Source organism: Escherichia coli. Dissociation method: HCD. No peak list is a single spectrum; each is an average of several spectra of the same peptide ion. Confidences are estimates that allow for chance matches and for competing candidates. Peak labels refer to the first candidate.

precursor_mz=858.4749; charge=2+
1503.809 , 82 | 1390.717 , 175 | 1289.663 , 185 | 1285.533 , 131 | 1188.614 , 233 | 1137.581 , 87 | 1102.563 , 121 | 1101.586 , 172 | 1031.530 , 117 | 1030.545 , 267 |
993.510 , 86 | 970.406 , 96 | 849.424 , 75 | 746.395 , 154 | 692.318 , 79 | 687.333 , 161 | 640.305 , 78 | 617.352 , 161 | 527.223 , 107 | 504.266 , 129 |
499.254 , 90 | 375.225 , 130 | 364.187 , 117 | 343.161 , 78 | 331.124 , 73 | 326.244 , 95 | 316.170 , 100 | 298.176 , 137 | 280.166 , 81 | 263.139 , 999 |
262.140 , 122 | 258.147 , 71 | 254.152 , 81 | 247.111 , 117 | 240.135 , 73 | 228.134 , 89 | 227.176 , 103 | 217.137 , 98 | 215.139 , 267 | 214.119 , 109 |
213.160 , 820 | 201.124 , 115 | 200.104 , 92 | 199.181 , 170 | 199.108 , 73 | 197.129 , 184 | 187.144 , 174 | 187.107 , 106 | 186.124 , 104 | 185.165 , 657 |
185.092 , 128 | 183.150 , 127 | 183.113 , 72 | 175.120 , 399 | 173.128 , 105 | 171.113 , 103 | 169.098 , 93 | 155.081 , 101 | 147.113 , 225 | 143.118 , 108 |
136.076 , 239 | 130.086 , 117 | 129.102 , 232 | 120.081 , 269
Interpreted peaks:
- 129.102: y1-H2O
- 130.086: y1-NH3
- 147.113: y1
- 185.165: a2
- 213.160: b2
- 262.140: y2
- 326.244: b3
- 375.225: y3
- 504.266: y4
- 617.352: y5
- 746.395: y6
- 1030.545: y9
- 1101.586: y10
- 1188.614: y11
- 1289.663: y12
- 1390.717: y13
Shortlist:
- VLLTTSAGNIELELDK | very strong, 99%
Molecular formula: C75H130N18O27; Calculated mass: 1714.9353 Da; Share of listed intensity explained: 37%; Bond coverage: 12 of 15